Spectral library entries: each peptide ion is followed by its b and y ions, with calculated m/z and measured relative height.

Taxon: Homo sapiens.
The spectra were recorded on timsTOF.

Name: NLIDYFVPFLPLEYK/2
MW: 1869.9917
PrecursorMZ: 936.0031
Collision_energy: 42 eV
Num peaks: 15
228.134 79 b2
341.218 32 b3
439.219 56 y3
456.245 65 b4
619.309 54 b5
649.356 100 y5
762.440 41 y6
766.377 33 b6
865.445 75 b7
909.508 65 y7
1006.561 45 y8
1222.651 67 b10
1252.698 51 y10
1415.761 25 y11
1561.830 21 b13

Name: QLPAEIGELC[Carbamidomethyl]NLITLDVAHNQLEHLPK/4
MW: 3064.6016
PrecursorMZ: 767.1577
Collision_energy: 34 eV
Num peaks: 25
242.150 39 b2
494.309 26 y4
539.282 47 b5
623.351 22 y5
643.354 63 y11++
652.366 48 b6
700.868 28 y12++
709.388 38 b7
757.410 58 y13++
807.934 99 y14++
838.430 39 b8
864.476 54 y15++
864.494 33 y7
921.018 47 y16++
951.515 41 b9
978.039 56 y17++
978.537 100 y8
1058.054 77 y18++
1111.545 30 b10
1115.596 27 y9
1207.628 44 y21++
1225.588 26 b11
1264.171 83 y22++
1285.701 26 y11
1338.672 39 b12

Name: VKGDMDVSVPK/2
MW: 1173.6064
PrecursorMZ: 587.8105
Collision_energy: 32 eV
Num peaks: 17
228.171 35 b2
244.166 50 y2
285.192 26 b3
343.234 22 y3
400.219 9 b4
430.266 45 y4
529.334 9 y5
531.260 24 b5
644.361 13 y6
646.286 61 b6
745.355 23 b7
775.402 23 y7
832.387 70 b8
890.429 14 y8
931.455 21 b9
947.450 100 y9
1075.545 10 y10